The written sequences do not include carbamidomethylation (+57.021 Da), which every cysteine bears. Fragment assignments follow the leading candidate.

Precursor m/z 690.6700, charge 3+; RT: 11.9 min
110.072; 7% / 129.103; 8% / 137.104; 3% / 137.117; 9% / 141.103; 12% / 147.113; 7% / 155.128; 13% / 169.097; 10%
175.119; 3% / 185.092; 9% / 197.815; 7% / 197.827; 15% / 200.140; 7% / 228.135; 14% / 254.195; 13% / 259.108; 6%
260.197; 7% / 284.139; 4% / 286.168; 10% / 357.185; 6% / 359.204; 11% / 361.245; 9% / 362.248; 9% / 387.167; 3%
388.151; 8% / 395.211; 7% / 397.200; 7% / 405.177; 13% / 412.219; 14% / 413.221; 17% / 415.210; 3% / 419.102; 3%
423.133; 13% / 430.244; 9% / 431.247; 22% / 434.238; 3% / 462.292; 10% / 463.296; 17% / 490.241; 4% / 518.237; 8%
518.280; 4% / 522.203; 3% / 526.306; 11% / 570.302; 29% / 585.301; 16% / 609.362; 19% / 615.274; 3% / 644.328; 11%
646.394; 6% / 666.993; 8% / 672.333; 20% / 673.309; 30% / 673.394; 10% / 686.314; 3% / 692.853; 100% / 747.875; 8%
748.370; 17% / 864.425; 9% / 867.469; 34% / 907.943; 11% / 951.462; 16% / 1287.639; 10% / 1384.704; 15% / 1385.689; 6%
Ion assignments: 175.12: y_1 +R | 359.20: y_3 +PS | 585.30: y_5 +PE | 867.47: y_8 +PGK | 434.24: y_8^2 | 1287.64: y_12 | 644.33: y_12^2 | 1384.70: y_13 +P | 692.85: y_13^2 | 864.43: y_17^2 | 907.94: y_18^2 +S | 951.46: y_19^2 +S | 666.99: y_20^3 +P | 169.10: b_2 +AP | 686.31: b_8 | 747.88: y_14-18^2 | 748.37: y_14-17^2 | 141.10: a_2 | 228.14: a_3 | 185.09: internal-PS | 412.22: internal-GKPE | 518.24: internal-PPEGH | 110.07: immonium H
Leading candidate: APSSGSAQPPEGHPGKPEPSR (very likely, 90%)
Molecular formula: C87H136N28O31
Calculated mass: 2068.9926 Da
Bonds covered: 10 of 20
Stretches of unproven order: G5-Q8, P10-H13, P14-K16, P17-E18, P19-S20

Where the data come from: The sample was taken from Homo sapiens. Protease: trypsin. MS/MS fragmentation: HCD.